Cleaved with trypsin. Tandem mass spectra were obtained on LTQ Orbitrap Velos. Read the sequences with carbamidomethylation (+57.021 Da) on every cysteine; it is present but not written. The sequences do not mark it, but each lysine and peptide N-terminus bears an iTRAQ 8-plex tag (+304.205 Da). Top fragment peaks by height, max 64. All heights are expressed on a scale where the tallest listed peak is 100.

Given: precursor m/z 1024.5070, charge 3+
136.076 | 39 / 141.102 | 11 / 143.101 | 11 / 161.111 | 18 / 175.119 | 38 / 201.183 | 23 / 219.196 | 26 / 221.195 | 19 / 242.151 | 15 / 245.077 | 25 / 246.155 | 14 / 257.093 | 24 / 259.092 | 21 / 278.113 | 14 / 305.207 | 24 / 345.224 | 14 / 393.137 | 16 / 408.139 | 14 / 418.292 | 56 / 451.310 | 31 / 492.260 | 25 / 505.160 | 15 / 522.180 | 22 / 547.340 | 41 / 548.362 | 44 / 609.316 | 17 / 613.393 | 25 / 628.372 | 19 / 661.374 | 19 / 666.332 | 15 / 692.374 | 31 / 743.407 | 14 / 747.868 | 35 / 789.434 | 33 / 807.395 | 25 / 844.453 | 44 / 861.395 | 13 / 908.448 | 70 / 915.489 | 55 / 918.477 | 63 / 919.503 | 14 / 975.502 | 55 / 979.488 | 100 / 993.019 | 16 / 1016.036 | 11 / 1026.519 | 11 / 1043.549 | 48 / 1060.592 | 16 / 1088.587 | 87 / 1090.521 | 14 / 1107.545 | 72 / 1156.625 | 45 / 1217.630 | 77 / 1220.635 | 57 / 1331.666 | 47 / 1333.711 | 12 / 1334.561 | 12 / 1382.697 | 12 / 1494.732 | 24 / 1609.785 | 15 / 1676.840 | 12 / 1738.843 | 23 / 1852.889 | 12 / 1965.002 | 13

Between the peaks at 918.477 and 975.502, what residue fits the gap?
Gap of 57.025 observed, consistent with residue mass 57.021 for glycine (G).

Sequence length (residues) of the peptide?
The peptide has 24 residues.

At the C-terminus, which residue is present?
It is arginine (R).

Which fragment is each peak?
175.12 (y1+ +R), 246.16 (y2+ +A), 345.22 (y3+ +V), 492.26 (y4+ +M(+15.99)), 692.37 (y6+ +SI), 807.40 (y7+ +D), 908.45 (y8+ +T), 979.49 (y9+ +A), 1107.55 (y10+ +Q), 1220.64 (y11+ +L), 1333.71 (y12+ +I), 418.29 (b1+ +I), 547.34 (b2+ +E), 661.37 (b3+ +N), 789.43 (b4+ +Q), 918.48 (b5+ +E), 975.50 (b6+ +G), 1088.59 (b7+ +L), 1217.63 (b8+ +E), 1331.67 (b9+ +N), 1494.73 (b10+ +Y), 1609.79 (b11+ +D), 1965.00 (b14+ +EIL), 628.37 (y6-CH4SO+), 743.41 (y7-CH4SO+), 844.45 (y8-CH4SO+), 915.49 (y9-CH4SO+), 1043.55 (y10-CH4SO+), 1090.52 (y10-NH3+), 1156.63 (y11-CH4SO+), 1676.84 (y15-CH4SO+), 1060.59 (a7+), 242.15 (internal LQ), 245.08 (internal DE), 278.11 (internal NY), 393.14 (internal NYD), 408.14 (internal YDE), 522.18 (internal ENYD), 136.08 (immonium Y)

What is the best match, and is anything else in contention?
#1 IENQEGLENYDEILQATDSIM(+15.99)VAR (secure, 99%)

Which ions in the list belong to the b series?
b1, b2, b3, b4, b5, b6, b7, b8, b9, b10, b11 and b14.